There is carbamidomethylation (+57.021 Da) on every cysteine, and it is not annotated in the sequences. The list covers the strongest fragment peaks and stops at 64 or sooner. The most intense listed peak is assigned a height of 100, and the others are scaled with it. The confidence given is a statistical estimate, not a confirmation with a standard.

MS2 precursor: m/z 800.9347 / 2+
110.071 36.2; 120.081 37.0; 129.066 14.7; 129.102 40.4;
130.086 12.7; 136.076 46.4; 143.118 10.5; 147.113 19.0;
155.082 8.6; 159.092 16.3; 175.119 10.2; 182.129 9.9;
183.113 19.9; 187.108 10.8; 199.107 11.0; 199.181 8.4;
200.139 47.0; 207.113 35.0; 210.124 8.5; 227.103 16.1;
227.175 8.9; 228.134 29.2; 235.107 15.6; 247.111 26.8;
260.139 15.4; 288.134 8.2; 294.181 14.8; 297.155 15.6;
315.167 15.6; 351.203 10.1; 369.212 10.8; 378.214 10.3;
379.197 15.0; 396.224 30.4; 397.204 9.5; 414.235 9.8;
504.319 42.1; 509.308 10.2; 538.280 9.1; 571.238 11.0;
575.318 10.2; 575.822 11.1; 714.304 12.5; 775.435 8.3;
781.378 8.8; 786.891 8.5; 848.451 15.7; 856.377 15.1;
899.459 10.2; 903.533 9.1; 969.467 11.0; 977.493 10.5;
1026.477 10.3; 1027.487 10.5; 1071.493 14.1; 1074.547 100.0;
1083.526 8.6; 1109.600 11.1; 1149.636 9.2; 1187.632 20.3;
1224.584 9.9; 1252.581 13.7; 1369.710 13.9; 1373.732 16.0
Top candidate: QVSVLPEGGETPLFK, near certain
Modified residues: none
Monoisotopic mass: 1599.8508 Da
Explained intensity: 46%
Backbone bonds with an ion: 9 of 14
Measured neutral mass: 1599.855 Da
Peptide ends: one end was not made by the enzyme
Residues whose order the peaks leave open: Q1-V2, G8-T11, P12-L13
Annotation: 120.081 [imm. F] | 129.102 [y1-H2O] | 130.086 [y1-NH3] | 147.113 [y1] | 187.108 [int(VS)] | 199.107 [int(TP)] | 200.139 [a2] | 210.124 [b2-H2O] | 227.103 [int(PE)] | 228.134 [b2] | 294.181 [y2] | 297.155 [b3-H2O] | 315.167 [b3] | 414.235 [b4] | 504.319 [y4] | 509.308 [b5-H2O] | 571.238 [int(PEGGET)] | 848.451 [y8] | 977.493 [y9] | 1074.547 [y10] | 1187.632 [y11] | 1373.732 [y13]

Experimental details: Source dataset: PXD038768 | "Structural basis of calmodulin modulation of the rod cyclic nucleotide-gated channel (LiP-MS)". Sample organism: Bos taurus. Sample conditions: material: rod outer segment membranes. The proteins were cleaved with trypsin. Instrument: Orbitrap Exploris 480; fragmentation: HCD.